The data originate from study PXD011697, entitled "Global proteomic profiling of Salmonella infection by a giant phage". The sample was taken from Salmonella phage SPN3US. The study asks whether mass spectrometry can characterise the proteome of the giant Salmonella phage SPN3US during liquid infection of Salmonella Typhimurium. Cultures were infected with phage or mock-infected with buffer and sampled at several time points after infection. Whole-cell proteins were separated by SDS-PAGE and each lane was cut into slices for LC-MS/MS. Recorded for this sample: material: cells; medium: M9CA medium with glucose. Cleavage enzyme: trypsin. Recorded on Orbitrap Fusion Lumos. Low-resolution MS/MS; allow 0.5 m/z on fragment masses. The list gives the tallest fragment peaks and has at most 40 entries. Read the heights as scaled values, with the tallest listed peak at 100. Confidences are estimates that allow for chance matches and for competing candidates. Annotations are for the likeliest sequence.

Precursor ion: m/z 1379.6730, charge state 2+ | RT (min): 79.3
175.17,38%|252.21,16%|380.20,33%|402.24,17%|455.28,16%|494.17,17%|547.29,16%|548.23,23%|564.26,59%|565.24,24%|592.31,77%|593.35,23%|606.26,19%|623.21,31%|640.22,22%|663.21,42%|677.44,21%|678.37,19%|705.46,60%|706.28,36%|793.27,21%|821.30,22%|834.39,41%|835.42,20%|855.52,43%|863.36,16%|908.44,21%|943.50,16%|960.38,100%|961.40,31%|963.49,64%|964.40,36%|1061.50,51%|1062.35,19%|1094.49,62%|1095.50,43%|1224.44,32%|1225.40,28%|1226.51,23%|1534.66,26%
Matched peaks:
- y1, 175.17
- y5, 606.26
- y6, 663.21
- y8, 863.36
- y9, 960.38
- y10, 1061.50
- y11, 1224.44
- b4, 455.28
- b5, 592.31
- b6, 705.46
- b7, 834.39
- b8, 963.49
- b9, 1094.49
- b13, 1534.66
- a5, 564.26
- a6, 677.44
- b5 M+1, 593.35
- b7 M+1, 835.42
- y9 M+1, 961.40
- b8 M+1, 964.40
- y10 M+1, 1062.35
- b9 M+1, 1095.50
- y11 M+1, 1225.40
Top candidate: LVQNHLEEMMPVIYTPTVGAAC(+57.02)ER
Conf.: 0.99
Modified residues: carbamidomethylation on C22
Chemical formula: C119H192N32O37S3
Calculated mass: 2757.3288 Da
Intensity explained: 70%
Backbone bonds with an ion: 13 of 23
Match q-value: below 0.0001